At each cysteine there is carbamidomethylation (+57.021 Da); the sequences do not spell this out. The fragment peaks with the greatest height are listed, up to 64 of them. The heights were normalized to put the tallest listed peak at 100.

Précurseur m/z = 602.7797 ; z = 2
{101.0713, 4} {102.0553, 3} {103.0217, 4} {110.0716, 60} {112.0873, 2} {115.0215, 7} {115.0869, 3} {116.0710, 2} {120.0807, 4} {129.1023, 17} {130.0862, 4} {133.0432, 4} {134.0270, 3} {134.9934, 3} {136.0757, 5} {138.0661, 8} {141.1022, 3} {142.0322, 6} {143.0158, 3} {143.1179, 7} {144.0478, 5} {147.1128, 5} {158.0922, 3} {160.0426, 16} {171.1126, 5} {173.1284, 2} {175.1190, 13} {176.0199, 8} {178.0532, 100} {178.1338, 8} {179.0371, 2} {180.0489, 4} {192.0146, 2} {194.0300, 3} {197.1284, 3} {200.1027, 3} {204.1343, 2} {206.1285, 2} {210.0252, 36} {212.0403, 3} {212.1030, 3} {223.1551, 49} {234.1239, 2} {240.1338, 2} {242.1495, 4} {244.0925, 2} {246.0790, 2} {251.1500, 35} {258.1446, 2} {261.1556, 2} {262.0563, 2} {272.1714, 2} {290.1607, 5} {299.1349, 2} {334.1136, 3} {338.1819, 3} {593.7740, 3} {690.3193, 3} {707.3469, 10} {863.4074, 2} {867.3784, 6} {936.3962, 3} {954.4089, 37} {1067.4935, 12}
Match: HLSCPSNFSR (firm, 99%)
Mods: only the fixed ones | Mass error: -0.5 ppm | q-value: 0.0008 | Precursor neutral mass: 1203.545 Da | Residues the ladder does not order: P5-S9
Assigned peaks: imm H at 110.07; imm R-NH3 at 112.09; imm F at 120.08; imm C(cam) at 133.04; y1-NH3 at 158.09; y1 at 175.12; a2 at 223.16; b2 at 251.15; internal-PSN at 299.13; b3 at 338.18; p-H2O++ at 593.77; y6-NH3 at 690.32; y6 at 707.35; y7 at 867.38; y8-H2O at 936.40; y8 at 954.41; y9 at 1067.49

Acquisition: organism=Macrostomum lignano. Recorded for this sample: strain: DV1; material: adhesive footprints. The proteins had been digested by trypsin. Instrument: Q Exactive (fragmentation by HCD).